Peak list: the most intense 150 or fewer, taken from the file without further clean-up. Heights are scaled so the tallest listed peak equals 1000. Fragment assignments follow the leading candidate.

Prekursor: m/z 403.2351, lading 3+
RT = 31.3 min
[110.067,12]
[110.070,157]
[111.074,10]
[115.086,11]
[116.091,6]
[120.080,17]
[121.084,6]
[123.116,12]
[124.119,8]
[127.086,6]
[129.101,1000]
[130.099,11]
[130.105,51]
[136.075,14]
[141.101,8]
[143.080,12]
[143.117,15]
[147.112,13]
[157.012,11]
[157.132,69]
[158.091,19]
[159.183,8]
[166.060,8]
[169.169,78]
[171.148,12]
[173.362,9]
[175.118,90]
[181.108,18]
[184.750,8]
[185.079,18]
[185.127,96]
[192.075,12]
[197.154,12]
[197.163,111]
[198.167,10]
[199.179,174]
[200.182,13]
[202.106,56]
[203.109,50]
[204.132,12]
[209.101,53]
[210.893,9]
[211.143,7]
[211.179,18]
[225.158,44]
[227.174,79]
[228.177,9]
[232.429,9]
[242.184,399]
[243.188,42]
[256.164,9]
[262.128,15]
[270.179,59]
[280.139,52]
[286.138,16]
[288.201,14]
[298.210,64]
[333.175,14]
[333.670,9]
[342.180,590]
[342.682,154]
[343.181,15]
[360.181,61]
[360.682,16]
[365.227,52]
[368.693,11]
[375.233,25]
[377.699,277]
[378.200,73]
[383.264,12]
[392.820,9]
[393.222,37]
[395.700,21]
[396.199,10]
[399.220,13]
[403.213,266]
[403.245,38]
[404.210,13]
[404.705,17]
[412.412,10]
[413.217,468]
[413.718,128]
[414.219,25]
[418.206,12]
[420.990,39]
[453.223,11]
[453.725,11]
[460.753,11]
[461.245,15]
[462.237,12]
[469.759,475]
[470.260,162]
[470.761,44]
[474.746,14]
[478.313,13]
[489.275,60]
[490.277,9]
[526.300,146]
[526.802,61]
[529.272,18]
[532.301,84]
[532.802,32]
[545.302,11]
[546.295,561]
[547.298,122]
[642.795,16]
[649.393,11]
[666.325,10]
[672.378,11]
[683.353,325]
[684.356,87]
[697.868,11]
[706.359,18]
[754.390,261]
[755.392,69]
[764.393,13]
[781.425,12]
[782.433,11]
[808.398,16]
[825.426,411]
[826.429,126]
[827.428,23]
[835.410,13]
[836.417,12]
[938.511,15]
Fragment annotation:
175.118,y1+
288.201,y2+
375.233,y3+
489.275,y4+
546.295,y5+
683.353,y6+
342.180,y6++
754.390,y7+
377.699,y7++
825.426,y8+
413.217,y8++
938.511,y9+
469.759,y9++
526.300,y10++
270.179,b2+
383.264,b3+
460.753,b9++
158.091,y1-NH3+
529.272,y5-NH3+
666.325,y6-NH3+
333.175,y6-H2O++
333.670,y6-NH3++
368.693,y7-H2O++
808.398,y8-NH3+
461.245,y9-NH3++
129.101,a1+
242.184,a2+
115.086,AA-CO internal
143.080,AA internal
157.132,IA-CO internal
181.108,AH-CO internal
185.127,IA internal
199.179,LI-CO internal
209.101,AH internal
227.174,LI internal
256.164,IAA internal
280.139,AAH internal
298.210,LIA internal
393.222,IAAH internal
110.070,H immonium
111.074,H immonium M+1
130.105,a1+ M+1
200.182,LI-CO internal M+1
228.177,LI internal M+1
243.188,a2+ M+1
342.682,y6++ M+1
343.181,y6++ M+2
378.200,y7++ M+1
413.718,y8++ M+1
414.219,y8++ M+2
470.260,y9++ M+1
470.761,y9++ M+2
490.277,y4+ M+1
526.802,y10++ M+1
547.298,y5+ M+1
684.356,y6+ M+1
755.392,y7+ M+1
826.429,y8+ M+1
827.428,y8+ M+2
Peptide matches:
* [Carbamidomethyl]-VLIAAHGNSLR, probability 0.85
Mods: carbamidomethylation on the N-terminus
Elemental formula: C52H90N18O15
Calculated monoisotopic mass: 1206.6833 Da
Mass error: +0.1 ppm
Matched intensity: 83%
Bonds covered: 10 of 10
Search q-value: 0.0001

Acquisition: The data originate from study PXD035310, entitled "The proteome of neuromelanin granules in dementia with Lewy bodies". Biological source: Homo sapiens. The protein sample was treated with trypsin for digestion. Spectra from Orbitrap Fusion Lumos, fragmentation method HCD.